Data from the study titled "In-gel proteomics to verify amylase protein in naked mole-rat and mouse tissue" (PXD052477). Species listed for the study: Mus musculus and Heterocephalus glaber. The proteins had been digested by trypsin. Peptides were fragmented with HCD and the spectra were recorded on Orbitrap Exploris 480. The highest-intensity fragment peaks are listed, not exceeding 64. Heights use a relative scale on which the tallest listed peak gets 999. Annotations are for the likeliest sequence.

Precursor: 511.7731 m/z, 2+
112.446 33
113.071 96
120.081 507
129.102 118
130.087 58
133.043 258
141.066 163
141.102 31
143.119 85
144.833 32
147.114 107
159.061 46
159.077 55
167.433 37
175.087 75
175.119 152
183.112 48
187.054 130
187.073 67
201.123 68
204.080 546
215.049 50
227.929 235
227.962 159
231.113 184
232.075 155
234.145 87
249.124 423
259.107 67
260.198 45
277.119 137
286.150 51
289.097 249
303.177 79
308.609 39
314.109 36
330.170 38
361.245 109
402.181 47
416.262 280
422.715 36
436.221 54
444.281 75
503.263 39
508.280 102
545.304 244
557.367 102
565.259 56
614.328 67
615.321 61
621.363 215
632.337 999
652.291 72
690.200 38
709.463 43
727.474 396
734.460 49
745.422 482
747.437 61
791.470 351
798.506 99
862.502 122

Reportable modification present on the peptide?
Yes, carbamidomethylation on C1 and oxidation on M6.

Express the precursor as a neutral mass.
A neutral mass of 1021.532 Da follows from (m/z − 1.00728) × 2.

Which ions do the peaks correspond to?
147.114 -> y1 +K, 260.198 -> y2 +L, 361.245 -> y3 +T, 508.280 -> y4 +M[+15.9949], 621.363 -> y5 +L, 791.470 -> y7 +GL, 862.502 -> y8 +A, 232.075 -> b2 +C[+57.0215]A, 289.097 -> b3 +G, 402.181 -> b4 +L, 129.102 -> y1-H2O, 130.087 -> y1-NH3, 444.281 -> y4-CH4SO, 557.367 -> y5-CH4SO, 727.474 -> y7-CH4SO, 798.506 -> y8-CH4SO, 133.043 -> a1, 204.080 -> a2, 503.263 -> prec-NH3 2+

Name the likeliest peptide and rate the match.
C[+57.0215]AGLLM[+15.9949]TLK
Confidence: near certain

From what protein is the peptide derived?
Argininosuccinate lyase (Asl, Q91YI0, Mus musculus), residues 307 to 315; number of other genes with the same peptide: 2.